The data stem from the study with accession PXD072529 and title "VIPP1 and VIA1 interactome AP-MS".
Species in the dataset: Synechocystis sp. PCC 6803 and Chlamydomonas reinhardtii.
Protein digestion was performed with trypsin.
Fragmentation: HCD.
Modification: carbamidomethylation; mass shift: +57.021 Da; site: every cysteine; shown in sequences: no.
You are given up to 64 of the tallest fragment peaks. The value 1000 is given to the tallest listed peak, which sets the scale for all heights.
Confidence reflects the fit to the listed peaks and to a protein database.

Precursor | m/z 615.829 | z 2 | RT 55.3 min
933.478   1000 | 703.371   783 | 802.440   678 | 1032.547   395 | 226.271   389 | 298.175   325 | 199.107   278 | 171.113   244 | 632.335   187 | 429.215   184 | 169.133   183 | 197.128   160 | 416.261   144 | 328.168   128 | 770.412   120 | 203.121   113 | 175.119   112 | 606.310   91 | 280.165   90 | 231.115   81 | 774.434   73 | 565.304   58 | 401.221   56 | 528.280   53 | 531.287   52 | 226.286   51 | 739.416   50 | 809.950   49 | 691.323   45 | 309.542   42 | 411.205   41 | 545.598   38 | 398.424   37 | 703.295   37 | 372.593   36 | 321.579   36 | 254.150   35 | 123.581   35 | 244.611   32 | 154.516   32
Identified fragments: 175.119 is y1+ +R | 416.261 is y4+ +VAA | 531.287 is y5+ +D | 632.335 is y6+ +T | 703.371 is y7+ +A | 802.440 is y8+ +V | 933.478 is y9+ +M | 1032.547 is y10+ +V | 565.304 is y11++ +P | 199.107 is b2+ +TP | 298.175 is b3+ +V | 429.215 is b4+ +M | 528.280 is b5+ +V | 280.165 is b3-H2O+ | 411.205 is b4-H2O+ | 171.113 is a2+ | 401.221 is a4+ | 169.133 is int(PV-CO) | 197.128 is int(PV) | 203.121 is int(VM-CO) | 231.115 is int(VM) | 328.168 is int(PVM)
Best candidate: TPVMVATDVAAR, probability 0.99
Modifications: none
Molecular formula: C52H91N15O17S
Monoisotopic mass: 1229.6438 Da
Bonds covered: 9 of 11
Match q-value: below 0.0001
Source protein: RNA helicase (CHLRE_10g427700v5, A0A2K3D9L7)
Residues: 465-476
Order not shown by the fragments: V9-A11